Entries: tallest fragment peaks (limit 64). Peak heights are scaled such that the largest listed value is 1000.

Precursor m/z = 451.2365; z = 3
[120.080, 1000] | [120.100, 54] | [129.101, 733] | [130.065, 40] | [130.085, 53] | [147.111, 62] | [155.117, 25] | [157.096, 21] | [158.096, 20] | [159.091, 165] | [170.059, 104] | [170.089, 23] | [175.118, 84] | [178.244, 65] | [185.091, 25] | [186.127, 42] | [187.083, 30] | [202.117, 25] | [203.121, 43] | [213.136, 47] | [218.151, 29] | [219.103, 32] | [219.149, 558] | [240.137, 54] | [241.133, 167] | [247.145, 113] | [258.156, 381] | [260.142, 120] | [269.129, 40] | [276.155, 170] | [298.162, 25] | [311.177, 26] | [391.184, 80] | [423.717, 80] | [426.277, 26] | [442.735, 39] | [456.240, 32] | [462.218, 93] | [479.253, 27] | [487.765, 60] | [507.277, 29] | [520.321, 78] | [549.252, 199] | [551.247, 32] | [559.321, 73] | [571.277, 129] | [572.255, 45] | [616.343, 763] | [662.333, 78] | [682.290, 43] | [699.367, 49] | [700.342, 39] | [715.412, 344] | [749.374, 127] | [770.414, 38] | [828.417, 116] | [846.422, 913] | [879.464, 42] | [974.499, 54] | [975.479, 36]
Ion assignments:
imm F	120.080
y1-H2O	129.101
y1-NH3	130.085
y1	147.111
int(PS-CO)	157.096
int(PS)	185.091
a2	219.149
b2	247.145
int(MK)	260.142
y2	276.155
y3	391.184
y8^2+	423.717
y4	462.218
y9-NH3^2+	479.253
y9^2+	487.765
y5	549.252
int(PSLSAD)	571.277
y6	662.333
y7	749.374
y8-H2O	828.417
y8	846.422
y9	974.499
Match: FVMKPSLSADEK, 99%
PTMs: none | Formula: C60H98N14O19S | Precursor error: +1.7 ppm | Bonds covered: 10 of 11 | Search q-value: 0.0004 | Precursor neutral mass: 1350.688 Da | Stretches of unproven order: F1-V2

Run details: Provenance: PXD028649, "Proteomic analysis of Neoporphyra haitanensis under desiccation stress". This one is from Pyropia haitanensis. Enzyme: trypsin. Instrument: Orbitrap Fusion Lumos (fragmentation by HCD).